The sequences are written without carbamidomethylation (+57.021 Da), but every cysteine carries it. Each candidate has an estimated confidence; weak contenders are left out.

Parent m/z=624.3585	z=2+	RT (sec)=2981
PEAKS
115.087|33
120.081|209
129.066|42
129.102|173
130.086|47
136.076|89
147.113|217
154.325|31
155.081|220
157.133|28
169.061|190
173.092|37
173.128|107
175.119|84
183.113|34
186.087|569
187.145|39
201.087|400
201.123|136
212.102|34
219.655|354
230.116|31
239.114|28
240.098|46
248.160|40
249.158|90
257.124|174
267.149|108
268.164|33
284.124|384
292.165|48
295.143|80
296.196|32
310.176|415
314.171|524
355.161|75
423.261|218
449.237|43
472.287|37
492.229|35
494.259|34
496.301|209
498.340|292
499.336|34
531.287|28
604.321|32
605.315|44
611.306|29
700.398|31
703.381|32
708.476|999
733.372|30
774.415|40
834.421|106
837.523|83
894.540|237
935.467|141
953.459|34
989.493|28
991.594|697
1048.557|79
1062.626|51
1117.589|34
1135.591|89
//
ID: GQAPGEPIPIIR
Posterior probability: 99%
Chemical formula: C56H94N16O16; Bonds covered: 7 of 11; Observed mass: 1246.702 Da
Explained peaks:
  155.081 PG internal
  169.061 b2-NH3
  175.119 y1
  186.087 b2
  239.114 b3-H2O
  240.098 b3-NH3
  257.124 b3
  284.124 PGE internal
  355.161 APGE internal
  494.259 PGEPI internal
  496.301 y9++
  498.340 y4
  708.476 y6
  837.523 y7
  894.540 y8
  991.594 y9
  1062.626 y10
Another precursor seems to contribute: ISLTTQLEDTK/2 at m/z 624.84, with y1 147.113, b2 201.123, y2 248.160, y4 492.229, y5 605.315, y6 733.372, y7 834.421, y8 935.467, y9 1048.557, y10 1135.591

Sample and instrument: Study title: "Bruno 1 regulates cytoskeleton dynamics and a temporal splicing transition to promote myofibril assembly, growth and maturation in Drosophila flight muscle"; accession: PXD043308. The sample derives from Drosophila melanogaster. Sample details: material: flight muscle. Proteins were subjected to digestion with trypsin. Spectra were recorded on Q Exactive HF using HCD fragmentation.